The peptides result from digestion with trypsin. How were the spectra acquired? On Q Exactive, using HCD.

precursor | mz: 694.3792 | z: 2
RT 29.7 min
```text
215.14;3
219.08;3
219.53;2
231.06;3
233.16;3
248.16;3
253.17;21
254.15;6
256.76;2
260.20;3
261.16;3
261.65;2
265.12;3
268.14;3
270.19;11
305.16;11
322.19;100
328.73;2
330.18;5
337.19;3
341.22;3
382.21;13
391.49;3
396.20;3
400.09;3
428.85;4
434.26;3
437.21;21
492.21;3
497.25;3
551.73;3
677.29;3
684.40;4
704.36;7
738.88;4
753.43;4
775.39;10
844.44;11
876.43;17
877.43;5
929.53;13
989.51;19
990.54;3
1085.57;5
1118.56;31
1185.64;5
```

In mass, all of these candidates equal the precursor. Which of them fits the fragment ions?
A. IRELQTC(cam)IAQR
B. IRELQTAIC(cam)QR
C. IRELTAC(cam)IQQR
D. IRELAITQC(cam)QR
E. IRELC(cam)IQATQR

Candidate C. Matched b and y ions stand at 5 for A, 5 for B, 9 for C, 5 for D and 5 for E.

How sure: near certain
Explained peaks: 704.36 = y5 | 775.39 = y6 | 876.43 = y7 | 989.51 = y8 | 1118.56 = y9 | 270.19 = b2 | 684.40 = b6 | 844.44 = b7 | 1085.57 = b9 | 253.17 = b2-NH3 | 382.21 = b3-NH3